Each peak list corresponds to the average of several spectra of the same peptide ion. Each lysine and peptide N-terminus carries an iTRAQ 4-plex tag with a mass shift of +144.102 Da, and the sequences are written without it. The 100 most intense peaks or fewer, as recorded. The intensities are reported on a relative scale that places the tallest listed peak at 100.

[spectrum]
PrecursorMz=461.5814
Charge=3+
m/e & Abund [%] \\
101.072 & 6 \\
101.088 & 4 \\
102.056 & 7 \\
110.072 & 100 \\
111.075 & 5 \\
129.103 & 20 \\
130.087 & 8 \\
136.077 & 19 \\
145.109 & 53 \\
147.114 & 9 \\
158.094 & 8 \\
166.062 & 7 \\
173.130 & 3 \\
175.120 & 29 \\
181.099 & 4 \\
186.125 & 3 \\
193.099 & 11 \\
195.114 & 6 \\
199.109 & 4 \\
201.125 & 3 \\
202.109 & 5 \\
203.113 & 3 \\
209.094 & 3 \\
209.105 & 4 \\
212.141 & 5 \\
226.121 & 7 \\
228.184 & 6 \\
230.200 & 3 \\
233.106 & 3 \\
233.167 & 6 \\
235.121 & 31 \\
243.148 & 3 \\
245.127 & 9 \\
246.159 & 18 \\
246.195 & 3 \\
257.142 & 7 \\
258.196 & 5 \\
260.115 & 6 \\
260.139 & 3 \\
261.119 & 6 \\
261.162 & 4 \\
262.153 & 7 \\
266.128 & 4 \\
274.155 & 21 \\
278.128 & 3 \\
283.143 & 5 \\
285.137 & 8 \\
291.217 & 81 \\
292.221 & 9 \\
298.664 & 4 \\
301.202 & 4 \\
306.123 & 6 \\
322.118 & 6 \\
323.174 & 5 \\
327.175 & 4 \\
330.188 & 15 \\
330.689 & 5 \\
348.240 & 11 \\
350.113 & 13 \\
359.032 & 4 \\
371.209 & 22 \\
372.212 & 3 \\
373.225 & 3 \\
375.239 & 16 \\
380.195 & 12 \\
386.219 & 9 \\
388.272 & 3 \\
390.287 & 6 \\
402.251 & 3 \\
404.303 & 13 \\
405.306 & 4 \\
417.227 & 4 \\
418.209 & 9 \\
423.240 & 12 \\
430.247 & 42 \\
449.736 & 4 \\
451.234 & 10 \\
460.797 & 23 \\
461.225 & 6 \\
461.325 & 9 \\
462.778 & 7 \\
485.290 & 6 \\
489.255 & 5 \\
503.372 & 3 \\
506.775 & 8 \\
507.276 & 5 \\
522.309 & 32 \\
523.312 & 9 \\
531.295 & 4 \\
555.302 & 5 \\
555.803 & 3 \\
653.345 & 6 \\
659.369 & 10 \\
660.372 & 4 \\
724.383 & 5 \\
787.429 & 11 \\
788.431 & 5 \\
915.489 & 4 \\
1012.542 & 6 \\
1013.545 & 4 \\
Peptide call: EPPQGAHFLSR [99%]
Elemental formula: C59[13C]3H95N18[15N]O17; Monoisotopic mass: 1381.7224 Da; Matched intensity: 47%; Cleavages seen: 10 of 10
Peak assignments:
110.072	H immonium
145.109	whole tag
522.309	y4
175.120	y1
371.209	b2
274.155	b1
246.159	a1
375.239	y3
330.188	y5++
380.195	internal-PPQG
787.429	y7
659.369	y5
451.234	internal-PPQGA
523.312	y4 M+1
245.127	y2-NH3
158.094	y1-NH3
506.775	y9++
262.153	y2
102.056	E immonium
101.072	Q immonium
1012.542	y9
653.345	b5
330.689	y5++ M+1
724.383	b6
555.302	y10++
323.174	internal-PPQ
111.075	H immonium M+1
788.431	y7 M+1
283.143	internal-PQG
507.276	y9++ M+1
449.736	y8-NH3++
266.128	internal-GAH
915.489	y8
660.372	y5 M+1
1013.545	y9 M+1
555.803	y10++ M+1
372.212	b2 M+1

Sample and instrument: Species of origin: Plasmodium falciparum. Fragmentation mode: HCD.